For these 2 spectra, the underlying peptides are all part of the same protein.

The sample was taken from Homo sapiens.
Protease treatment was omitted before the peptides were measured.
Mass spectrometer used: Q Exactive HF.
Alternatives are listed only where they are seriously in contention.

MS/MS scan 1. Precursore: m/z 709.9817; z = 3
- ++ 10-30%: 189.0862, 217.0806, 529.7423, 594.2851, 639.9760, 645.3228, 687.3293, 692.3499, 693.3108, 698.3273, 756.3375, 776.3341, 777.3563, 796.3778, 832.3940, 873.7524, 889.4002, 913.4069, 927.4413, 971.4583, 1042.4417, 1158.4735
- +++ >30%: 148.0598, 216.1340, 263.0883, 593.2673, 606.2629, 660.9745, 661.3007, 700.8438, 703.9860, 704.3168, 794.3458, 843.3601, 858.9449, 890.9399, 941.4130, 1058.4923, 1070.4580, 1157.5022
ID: YNRGDSTFESKSYKMADE (very high, 99%)
Peak annotations: 148.0598 [y1], 263.0883 [y2], 593.2673 [y5], 756.3375 [y6], 843.3601 [y7], 971.4583 [y8], 1058.4923 [y9], 529.7423 [y9^2+], 606.2629 [b5], 794.3458 [b7], 941.4130 [b8], 1070.4580 [b9], 1157.5022 [b10], 832.3940 [b14^2+], 776.3341 [b7-H2O], 889.4002 [b15-NH3^2+], 703.9860 [prec-H2O^3+], 704.3168 [prec-NH3^3+], 189.0862 [internal-ST], 216.1340 [internal-SK]

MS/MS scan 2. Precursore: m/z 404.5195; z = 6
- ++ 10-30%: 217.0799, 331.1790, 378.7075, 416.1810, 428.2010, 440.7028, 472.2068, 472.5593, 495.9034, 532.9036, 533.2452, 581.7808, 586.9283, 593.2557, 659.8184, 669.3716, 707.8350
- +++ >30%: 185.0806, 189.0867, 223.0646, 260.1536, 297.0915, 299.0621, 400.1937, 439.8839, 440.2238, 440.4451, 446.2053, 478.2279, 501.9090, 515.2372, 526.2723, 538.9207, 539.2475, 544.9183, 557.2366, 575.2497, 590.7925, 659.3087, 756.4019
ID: KMADEAGSEADHEGTHSTKRGHA (very high, 99%)
Peak annotations: 669.3716 [y6], 756.4019 [y7], 378.7075 [y7^2+], 526.2723 [y10^2+], 590.7925 [y11^2+], 439.8839 [y12^3+], 478.2279 [y13^3+], 501.9090 [y14^3+], 544.9183 [y15^3+], 331.1790 [b3], 446.2053 [b4], 575.2497 [b5], 707.8350 [y13-H2O^2+], 557.2366 [b5-H2O], 189.0867 [internal-ST], 217.0799 [internal-SE]

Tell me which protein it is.
Fibrinogen alpha chain (FGA, P02671).

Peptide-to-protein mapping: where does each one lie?
YNRGDSTFESKSYKMADE (589-606), KMADEAGSEADHEGTHSTKRGHA (602-624).

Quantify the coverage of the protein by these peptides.
Coverage = 36/866 residues = 4%.